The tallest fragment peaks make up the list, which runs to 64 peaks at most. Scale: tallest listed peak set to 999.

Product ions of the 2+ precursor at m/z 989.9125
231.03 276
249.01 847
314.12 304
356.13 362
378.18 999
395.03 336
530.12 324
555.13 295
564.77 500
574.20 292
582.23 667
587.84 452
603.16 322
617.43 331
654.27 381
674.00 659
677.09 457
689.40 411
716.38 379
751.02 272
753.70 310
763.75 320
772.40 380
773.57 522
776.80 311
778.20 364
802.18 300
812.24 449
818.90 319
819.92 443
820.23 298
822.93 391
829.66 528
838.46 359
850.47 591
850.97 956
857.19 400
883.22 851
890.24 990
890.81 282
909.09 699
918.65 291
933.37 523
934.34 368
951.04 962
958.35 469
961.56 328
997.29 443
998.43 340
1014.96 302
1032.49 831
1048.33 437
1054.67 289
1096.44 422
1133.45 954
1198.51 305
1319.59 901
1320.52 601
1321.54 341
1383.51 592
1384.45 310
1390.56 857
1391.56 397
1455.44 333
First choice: TM(ox)EFAGETVGQMTM(ox)EER (confidence 60%) or TM(ox)EFAGETVGQM(ox)TMEER (confidence 30%)
The peaks do not settle the modification site.
Protein: Homoaconitate hydratase family protein (Tery_2728, Q111B2)
Location: 207-223
Taxon: Trichodesmium erythraeum
Peak annotations for the first candidate: 812.24 is y6; 997.29 is y8; 1096.44 is y9; 1383.51 is y12; 249.01 is b2; 378.18 is b3; 883.22 is b8; 231.03 is b2-H2O; 998.43 is y8 13C; 1384.45 is y12 13C

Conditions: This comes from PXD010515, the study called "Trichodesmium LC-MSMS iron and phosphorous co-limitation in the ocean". Organism(s): Trichodesmium erythraeum IMS101. Sample conditions: strain: IMS101. Protease: trypsin. MS instrument: Orbitrap Fusion. Fragment masses are of low resolution, good to about 0.5 m/z.